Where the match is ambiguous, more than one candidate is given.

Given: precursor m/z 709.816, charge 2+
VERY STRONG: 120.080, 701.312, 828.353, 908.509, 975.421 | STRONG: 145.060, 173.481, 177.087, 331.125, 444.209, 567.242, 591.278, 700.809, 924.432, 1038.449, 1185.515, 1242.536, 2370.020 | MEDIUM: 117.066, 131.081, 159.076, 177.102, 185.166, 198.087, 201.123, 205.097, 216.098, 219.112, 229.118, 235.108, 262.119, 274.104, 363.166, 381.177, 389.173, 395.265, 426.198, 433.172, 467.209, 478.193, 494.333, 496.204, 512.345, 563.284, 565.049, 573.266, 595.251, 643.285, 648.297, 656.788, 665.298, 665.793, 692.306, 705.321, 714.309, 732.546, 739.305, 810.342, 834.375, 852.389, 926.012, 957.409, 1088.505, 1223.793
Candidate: GSADLFGGFADFGSA
Reliability: 99%
Other contenders: nothing close
Modifications: none | Formula: C64H87N15O22 | Monoisotopic mass: 1417.6150 Da | Bond coverage: 12 of 14 | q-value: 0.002 | From protein: Clathrin interactor 1 (CLINT1, Q14677) | Precursor neutral mass: 1417.617 Da | Order taken from the database: G1-S2, S14-A15
Ions assigned:
- 117.066: a2
- 120.080: imm. F
- 145.060: b2
- 159.076: y2-H2O
- 177.087: y2
- 177.102: internal-FG-CO
- 198.087: b3-H2O
- 201.123: internal-DL-CO
- 205.097: internal-FG
- 216.098: b3
- 219.112: internal-FA
- 229.118: internal-DL
- 262.119: internal-FGG
- 274.104: internal-SAD
- 331.125: b4
- 363.166: y4-H2O
- 381.177: y4
- 426.198: b5-H2O
- 444.209: b5
- 478.193: y5-H2O
- 496.204: y5
- 563.284: a6
- 567.242: y6
- 573.266: b6-H2O
- 591.278: b6
- 648.297: b7
- 700.809: precursor-H2O²⁺
- 705.321: b8
- 714.309: y7
- 810.342: y9-H2O
- 828.353: y9
- 834.375: b9-H2O
- 852.389: b9
- 957.409: y10-H2O
- 975.421: y10
- 1038.449: b11
- 1088.505: y11
- 1185.515: b12
- 1242.536: b13

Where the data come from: Sampled organism(s): Homo sapiens. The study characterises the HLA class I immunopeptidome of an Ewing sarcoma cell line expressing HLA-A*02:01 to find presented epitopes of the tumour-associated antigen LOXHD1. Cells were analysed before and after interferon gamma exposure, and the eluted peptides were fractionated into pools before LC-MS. Sample details: run type: fraction series; strain: SK-N-MC expressing HLA-A*02:01; material: cells; health: Ewing sarcoma; treatment: untreated; extract: HLA class I peptides (bb7.2 immunoprecipitation); fraction: 8. No protease was used to prepare these peptides. Measured on Orbitrap Fusion.